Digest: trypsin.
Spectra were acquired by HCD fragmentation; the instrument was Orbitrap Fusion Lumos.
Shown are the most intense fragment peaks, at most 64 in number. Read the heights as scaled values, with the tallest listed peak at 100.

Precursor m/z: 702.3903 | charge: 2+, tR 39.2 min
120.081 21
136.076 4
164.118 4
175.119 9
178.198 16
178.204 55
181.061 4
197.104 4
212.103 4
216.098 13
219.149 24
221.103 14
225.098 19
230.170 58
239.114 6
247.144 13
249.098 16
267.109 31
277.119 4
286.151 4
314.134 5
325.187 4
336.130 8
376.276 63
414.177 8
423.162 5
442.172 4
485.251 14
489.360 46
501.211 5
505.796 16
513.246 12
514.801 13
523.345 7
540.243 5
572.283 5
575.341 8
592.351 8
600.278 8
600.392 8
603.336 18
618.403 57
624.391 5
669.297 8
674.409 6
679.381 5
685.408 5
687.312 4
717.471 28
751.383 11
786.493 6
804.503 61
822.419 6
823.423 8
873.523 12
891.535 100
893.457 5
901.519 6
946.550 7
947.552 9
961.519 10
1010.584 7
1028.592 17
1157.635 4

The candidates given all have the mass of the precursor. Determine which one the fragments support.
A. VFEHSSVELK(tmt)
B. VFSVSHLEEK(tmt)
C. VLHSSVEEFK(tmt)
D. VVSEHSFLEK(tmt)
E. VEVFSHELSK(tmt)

Answer: A (VFEHSSVELK(tmt)).

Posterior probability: 0.99
Fragment annotation: 120.081 [imm. F], 197.104 [int(HS-CO)], 219.149 [a2], 225.098 [int(HS)], 230.170 [intact tag], 239.114 [int(EH-CO)], 247.144 [b2], 249.098 [int(EH-H2O)], 267.109 [int(EH)], 277.119 [int(FE)], 376.276 [y1], 414.177 [int(FEH)], 485.251 [a4], 489.360 [y2], 501.211 [int(FEHS)], 505.796 [y7-H2O++], 513.246 [b4], 514.801 [y7++], 572.283 [a5], 600.278 [b5], 600.392 [y3-H2O], 618.403 [y3], 669.297 [b6-H2O], 687.312 [b6], 717.471 [y4], 786.493 [y5-H2O], 804.503 [y5], 873.523 [y6-H2O], 891.535 [y6], 1010.584 [y7-H2O], 1028.592 [y7], 1157.635 [y8]